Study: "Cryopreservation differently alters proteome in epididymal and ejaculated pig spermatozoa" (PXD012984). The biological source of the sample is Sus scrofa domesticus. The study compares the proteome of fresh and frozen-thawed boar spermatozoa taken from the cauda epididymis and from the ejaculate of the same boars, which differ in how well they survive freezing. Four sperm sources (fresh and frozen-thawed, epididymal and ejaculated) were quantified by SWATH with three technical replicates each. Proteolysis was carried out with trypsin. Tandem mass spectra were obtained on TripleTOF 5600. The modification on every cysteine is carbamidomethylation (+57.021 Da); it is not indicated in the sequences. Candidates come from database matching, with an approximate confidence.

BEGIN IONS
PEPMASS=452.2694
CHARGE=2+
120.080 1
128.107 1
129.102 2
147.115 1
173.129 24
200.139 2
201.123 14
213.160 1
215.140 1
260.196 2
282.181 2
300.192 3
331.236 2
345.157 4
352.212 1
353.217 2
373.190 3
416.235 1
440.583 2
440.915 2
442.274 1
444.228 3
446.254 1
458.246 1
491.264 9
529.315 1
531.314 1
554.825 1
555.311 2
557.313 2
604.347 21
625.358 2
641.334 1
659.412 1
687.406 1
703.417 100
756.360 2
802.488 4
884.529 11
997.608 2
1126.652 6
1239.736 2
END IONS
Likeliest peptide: TVVLCALK (confidence 99%)
Modified residues: only the fixed ones | Chemical formula: C40H74N10O11S | Precursor error: -1.9 ppm | Explained intensity: 80% | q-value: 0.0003 | Protein match: F-actin-capping protein subunit alpha (CAPZA3, A0A8D0M9B4) | Position in protein: 119-126
Labelled peaks:
  129.10 y_1-H2O
  147.12 y_1
  173.13 a_2
  201.12 b_2
  213.16 int(VL)
  260.20 y_2
  282.18 b_3-H2O
  300.19 b_3
  331.24 y_3
  345.16 int(LCA)
  352.21 y_6²⁺
  373.19 int(VLC)
  444.23 int(VLCA)
  458.25 int(LCAL)
  491.26 y_4
  604.35 y_5
  703.42 y_6
  802.49 y_7